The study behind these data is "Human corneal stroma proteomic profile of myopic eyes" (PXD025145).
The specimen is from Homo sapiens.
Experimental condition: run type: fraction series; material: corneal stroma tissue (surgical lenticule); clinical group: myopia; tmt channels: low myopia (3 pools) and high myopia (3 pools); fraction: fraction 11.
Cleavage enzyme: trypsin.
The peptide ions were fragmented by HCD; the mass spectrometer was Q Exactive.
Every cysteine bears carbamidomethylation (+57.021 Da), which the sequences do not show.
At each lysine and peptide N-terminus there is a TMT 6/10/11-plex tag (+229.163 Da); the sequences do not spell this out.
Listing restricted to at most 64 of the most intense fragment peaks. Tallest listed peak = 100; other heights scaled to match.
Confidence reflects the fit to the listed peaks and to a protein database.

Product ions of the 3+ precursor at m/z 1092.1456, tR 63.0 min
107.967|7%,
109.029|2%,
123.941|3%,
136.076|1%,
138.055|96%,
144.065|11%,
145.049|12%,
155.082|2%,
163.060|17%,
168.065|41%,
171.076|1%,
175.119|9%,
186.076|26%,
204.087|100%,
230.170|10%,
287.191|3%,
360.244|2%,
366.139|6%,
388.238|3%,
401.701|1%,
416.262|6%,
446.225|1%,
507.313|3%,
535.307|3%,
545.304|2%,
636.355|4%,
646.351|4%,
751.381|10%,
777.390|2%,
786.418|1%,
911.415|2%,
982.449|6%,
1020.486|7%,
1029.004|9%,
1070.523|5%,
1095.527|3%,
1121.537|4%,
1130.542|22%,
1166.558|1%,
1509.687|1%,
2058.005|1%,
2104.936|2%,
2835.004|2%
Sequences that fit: {"GTFTDCALAN[Glycan:HexNAc2Hex5]MTEQIR via the M+1 peak": "90%"}
Mods: an N-glycan of composition HexNAc2Hex5 on N10
Elemental formula: C129[13C]4H218N25[15N]O64S2
Intensity explained: 84%
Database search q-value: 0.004
From protein: Collagen alpha-2(VI) chain (COL6A2, P12110)
Protein positions: 131-146
Measured neutral mass: 3273.415 Da (M+1 peak)
Fragment ions: oxonium HexNAc fragment = 138.06, oxonium HexNAc fragment = 144.07, oxonium HexNAc-2H2O = 168.07, y1 = 175.12, oxonium HexNAc-H2O = 186.08, oxonium HexNAc = 204.09, tag ion = 230.17, b1 = 287.19, a2 = 360.24, oxonium HexHexNAc = 366.14, b2 = 388.24, y3 = 416.26, y7++ = 446.23, a3 = 507.31, b3 = 535.31, y4 = 545.30, b4 = 636.36, y5 = 646.35, b5 = 751.38, y6 = 777.39, b6 = 911.42, b7 = 982.45, Y0++ = 1029.00, b8 = 1095.53, Y1++ = 1130.54